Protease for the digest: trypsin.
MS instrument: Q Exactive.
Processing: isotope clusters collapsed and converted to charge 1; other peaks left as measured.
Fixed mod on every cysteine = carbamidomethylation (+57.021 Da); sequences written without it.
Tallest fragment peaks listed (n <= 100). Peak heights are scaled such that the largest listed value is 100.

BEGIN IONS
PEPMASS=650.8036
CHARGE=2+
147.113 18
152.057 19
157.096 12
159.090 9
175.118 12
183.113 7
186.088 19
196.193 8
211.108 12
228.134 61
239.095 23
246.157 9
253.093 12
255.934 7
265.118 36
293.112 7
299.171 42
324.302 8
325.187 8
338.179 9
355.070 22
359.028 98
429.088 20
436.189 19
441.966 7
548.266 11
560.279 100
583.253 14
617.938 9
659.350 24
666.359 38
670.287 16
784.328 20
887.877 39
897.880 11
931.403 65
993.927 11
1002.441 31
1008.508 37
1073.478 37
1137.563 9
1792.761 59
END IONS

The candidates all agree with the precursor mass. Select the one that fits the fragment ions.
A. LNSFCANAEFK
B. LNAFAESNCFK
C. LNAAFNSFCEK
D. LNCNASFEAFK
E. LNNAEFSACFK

Answer: C, LNAAFNSFCEK. Matched b and y ion counts: 3 for A, 6 for B, 10 for C, 3 for D and 3 for E.

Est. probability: 99%
Fragment matches: 147.113 y1 | 211.108 b2-NH3 | 228.134 b2 | 299.171 b3 | 436.189 y3 | 583.253 y4 | 670.287 y5 | 784.328 y6 | 931.403 y7 | 1002.441 y8 | 1073.478 y9